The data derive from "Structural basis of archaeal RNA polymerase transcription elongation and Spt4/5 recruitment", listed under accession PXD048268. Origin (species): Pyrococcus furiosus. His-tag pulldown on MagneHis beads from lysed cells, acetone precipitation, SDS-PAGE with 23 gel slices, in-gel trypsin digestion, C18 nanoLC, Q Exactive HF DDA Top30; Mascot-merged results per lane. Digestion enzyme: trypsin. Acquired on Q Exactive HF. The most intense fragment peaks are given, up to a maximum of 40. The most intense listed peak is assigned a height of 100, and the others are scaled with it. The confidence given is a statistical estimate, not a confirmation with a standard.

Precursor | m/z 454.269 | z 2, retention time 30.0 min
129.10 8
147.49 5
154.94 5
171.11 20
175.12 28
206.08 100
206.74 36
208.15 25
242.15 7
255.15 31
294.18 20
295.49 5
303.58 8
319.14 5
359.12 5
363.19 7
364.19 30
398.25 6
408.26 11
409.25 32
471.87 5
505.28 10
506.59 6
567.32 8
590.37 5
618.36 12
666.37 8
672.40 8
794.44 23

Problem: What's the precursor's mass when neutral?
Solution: The neutral mass is 906.523 Da, from (m/z − 1.00728) × 2.

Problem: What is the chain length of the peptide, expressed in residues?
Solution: The peptide is 9 residues long.

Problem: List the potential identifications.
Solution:
#1 LGAVSSVFK (good)

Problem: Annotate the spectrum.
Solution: 294.18 is y2; 567.32 is y5; 666.37 is y6; 794.44 is y8; 171.11 is b2; 242.15 is b3; 129.10 is y1-H2O

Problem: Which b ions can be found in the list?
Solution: b2 and b3.

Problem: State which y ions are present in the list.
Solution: y2, y5, y6 and y8.